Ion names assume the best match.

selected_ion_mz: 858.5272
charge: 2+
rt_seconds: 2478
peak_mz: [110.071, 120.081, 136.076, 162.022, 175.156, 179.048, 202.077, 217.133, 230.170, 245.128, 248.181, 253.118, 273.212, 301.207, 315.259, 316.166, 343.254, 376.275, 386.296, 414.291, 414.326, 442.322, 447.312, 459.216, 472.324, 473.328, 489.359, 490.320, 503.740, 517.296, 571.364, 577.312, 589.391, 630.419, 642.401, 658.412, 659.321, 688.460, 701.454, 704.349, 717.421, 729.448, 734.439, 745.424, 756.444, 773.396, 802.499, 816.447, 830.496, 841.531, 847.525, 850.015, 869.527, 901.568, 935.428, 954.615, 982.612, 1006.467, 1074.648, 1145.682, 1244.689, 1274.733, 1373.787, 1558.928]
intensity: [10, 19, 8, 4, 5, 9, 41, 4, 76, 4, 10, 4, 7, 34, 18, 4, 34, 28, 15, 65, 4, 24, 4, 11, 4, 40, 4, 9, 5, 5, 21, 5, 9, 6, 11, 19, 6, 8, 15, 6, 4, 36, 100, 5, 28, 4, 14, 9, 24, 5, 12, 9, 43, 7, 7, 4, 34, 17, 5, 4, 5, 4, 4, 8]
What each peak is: 734.439: y4, 230.170: whole tag, 869.527: b6, 982.612: b7, 343.254: b1, 756.444: b5, 376.275: y1, 830.496: y5-NH3, 442.322: b2, 571.364: b3, 120.081: imm F, 315.259: a1, 847.525: y5, 642.401: b4, 490.320: y2, 850.015: precursor-NH3++, 1074.648: y7, 841.531: a6, 414.326: a2, 954.615: a7, 1145.682: y8, 1274.733: y9, 1373.787: y10, 217.133: internal PF-CO, 245.128: internal PF
Interpretation: [TMT6plex]-LVEANLIPFNK[TMT6plex]
Reliability: 0.99
Mods: a TMT 6/10/11-plex tag on the N-terminus and a TMT 6/10/11-plex tag on K11
Calculated monoisotopic mass: 1715.0387 Da
Mass error: +0.6 ppm
Intensity explained: 52%
Cleavages seen: 9 of 10
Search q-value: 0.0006
Protein match: TonB-dependent receptor (EU348_13165, A0A411DP26)
Further peaks fit a co-eluting peptide: [TMT6plex]-IVFVNVPMDPK[TMT6plex]/2 at m/z 859.01, with 473.328: y2, 589.391: b3, 688.460: b4, 802.499: b5, 816.447: y5, 901.568: b6, 1244.689: b9

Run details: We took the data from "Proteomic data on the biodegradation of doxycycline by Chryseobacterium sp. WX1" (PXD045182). This sample is of Chryseobacterium sp. P567 origin. Sample conditions: strain: WX1; material: cells; time: 24 h; medium: doxycycline degradation medium. Protease used: trypsin. Recorded with HCD fragmentation (instrument: Orbitrap Exploris 480).